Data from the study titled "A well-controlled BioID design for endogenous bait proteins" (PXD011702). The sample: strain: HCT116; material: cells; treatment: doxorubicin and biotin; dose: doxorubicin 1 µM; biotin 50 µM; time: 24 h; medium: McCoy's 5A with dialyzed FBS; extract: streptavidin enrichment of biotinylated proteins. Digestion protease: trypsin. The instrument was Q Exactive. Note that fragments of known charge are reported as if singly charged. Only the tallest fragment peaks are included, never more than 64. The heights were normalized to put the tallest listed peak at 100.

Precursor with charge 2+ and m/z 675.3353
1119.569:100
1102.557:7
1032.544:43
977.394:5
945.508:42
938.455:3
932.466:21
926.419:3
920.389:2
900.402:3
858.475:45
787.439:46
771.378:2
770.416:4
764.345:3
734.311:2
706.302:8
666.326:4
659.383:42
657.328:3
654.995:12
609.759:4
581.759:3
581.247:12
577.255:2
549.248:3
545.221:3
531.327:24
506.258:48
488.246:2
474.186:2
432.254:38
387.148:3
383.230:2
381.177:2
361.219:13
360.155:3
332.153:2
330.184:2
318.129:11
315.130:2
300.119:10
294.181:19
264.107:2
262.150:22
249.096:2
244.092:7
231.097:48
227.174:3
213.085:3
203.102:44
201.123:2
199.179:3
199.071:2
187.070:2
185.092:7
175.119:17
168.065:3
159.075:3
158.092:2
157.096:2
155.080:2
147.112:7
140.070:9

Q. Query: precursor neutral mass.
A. Evaluating 2 × (m/z − 1.00728) gives 1348.656 Da.

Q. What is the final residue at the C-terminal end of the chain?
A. Arginine, i.e. R.

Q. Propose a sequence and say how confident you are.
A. TESSSAQQVAVSR 99%

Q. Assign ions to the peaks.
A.
| m/z | ion |
|---|---|
| 158.092 | y1-NH3 |
| 159.075 | SA internal |
| 175.119 | y1 |
| 203.102 | a2 |
| 213.085 | b2-H2O |
| 231.097 | b2 |
| 262.150 | y2 |
| 300.119 | b3-H2O |
| 318.129 | b3 |
| 361.219 | y3 |
| 387.148 | b4-H2O |
| 432.254 | y4 |
| 474.186 | b5-H2O |
| 531.327 | y5 |
| 545.221 | b6-H2O |
| 659.383 | y6 |
| 666.326 | precursor-H2O++ |
| 770.416 | y7-NH3 |
| 787.439 | y7 |
| 858.475 | y8 |
| 900.402 | b9-H2O |
| 945.508 | y9 |
| 1032.544 | y10 |
| 1119.569 | y11 |